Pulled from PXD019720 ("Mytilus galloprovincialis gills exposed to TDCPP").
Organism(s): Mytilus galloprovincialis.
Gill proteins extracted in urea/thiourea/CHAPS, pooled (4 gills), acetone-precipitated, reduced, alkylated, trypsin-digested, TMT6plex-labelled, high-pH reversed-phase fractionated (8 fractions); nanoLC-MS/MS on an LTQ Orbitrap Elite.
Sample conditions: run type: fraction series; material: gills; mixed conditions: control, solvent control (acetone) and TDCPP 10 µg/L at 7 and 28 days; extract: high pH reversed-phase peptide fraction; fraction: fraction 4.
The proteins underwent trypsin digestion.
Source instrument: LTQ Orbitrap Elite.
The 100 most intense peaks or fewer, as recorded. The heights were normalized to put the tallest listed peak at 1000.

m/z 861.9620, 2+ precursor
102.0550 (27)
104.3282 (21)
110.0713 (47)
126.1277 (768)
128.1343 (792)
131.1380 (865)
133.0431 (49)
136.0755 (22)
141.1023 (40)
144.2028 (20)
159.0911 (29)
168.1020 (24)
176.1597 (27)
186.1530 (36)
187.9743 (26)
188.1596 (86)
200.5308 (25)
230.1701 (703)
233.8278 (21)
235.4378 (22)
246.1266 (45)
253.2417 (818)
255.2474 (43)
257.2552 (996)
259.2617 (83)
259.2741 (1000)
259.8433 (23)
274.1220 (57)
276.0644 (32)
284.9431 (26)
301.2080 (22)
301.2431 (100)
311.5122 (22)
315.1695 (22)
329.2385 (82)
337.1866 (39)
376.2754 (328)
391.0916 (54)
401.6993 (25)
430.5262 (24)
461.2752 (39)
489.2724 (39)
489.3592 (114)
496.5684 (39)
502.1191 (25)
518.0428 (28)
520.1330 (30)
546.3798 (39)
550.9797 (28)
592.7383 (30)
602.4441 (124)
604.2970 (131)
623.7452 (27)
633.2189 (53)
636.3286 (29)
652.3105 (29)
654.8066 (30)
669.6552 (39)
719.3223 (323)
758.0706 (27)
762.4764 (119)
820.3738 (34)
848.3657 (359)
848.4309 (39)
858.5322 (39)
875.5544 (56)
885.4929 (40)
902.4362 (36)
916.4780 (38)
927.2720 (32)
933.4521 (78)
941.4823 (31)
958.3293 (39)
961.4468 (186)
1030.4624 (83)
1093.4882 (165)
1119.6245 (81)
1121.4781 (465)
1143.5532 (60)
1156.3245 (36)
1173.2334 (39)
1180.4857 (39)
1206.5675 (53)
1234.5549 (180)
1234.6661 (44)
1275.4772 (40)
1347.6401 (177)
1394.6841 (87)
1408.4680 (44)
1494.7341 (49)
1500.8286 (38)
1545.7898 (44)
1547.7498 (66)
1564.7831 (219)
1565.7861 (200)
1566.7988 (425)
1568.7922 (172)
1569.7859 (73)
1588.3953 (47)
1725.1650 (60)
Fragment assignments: 376.2754 (y1 +K[TMT6plex]), 489.3592 (y2 +I), 602.4441 (y3 +L), 762.4764 (y4 +C[Carbamidomethyl]), 875.5544 (y5 +L), 1119.6245 (y7 +DE), 1234.6661 (y8 +D), 1394.6841 (y9 +C[Carbamidomethyl]), 329.2385 (b1 +[TMT6plex]-V), 489.2724 (b2 +C[Carbamidomethyl]), 604.2970 (b3 +D), 719.3223 (b4 +D), 848.3657 (b5 +E), 961.4468 (b6 +L), 1121.4781 (b7 +C[Carbamidomethyl]), 1234.5549 (b8 +L), 1347.6401 (b9 +I), 858.5322 (y5-NH3), 301.2431 (a1), 461.2752 (a2), 820.3738 (a5), 933.4521 (a6), 1093.4882 (a7), 1206.5675 (a8), 391.0916 (int. C[Carbamidomethyl]DD), 520.1330 (int. C[Carbamidomethyl]DDE), 102.0550 (Imm-E), 133.0431 (Imm-C(cam)), 230.1701 (tag ion), 126.1277 (reporter ion), 128.1343 (reporter ion), 131.1380 (reporter ion)
Plausible peptides: {"[TMT6plex]-VC[Carbamidomethyl]DDELC[Carbamidomethyl]LIK[TMT6plex]": "99%"}
PTMs: a TMT 6/10/11-plex tag on the N-terminus, carbamidomethylation on C2, carbamidomethylation on C7 and a TMT 6/10/11-plex tag on K10
Theoretical neutral mass: 1721.9098 Da
Share of listed intensity explained: 52%
Backbone bonds with an ion: 9 of 9
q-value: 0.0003
From protein: T-complex protein 1 subunit alpha (MGAL_10B085441, A0A8B6DIG2)
Observed mass: 1721.909 Da